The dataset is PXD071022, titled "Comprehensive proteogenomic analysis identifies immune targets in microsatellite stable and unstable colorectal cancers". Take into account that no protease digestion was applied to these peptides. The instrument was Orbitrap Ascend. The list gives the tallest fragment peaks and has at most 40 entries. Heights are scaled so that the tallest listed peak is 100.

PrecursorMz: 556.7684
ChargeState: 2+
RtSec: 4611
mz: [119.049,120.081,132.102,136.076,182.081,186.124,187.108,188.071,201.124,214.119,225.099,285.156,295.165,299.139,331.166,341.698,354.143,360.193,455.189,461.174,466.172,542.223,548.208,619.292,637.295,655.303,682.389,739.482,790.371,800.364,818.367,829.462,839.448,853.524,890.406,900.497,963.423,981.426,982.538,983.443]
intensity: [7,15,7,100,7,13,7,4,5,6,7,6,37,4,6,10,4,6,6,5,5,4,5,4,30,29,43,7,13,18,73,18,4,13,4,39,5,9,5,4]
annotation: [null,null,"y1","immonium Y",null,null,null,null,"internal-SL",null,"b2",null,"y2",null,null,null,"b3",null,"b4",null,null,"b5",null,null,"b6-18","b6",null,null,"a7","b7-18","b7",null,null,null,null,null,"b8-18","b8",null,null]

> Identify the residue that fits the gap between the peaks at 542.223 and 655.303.
Difference 113.080, in line with leucine or isoleucine (L/I) (residue mass 113.084).

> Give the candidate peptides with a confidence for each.
1. SHETSLYYL, 99%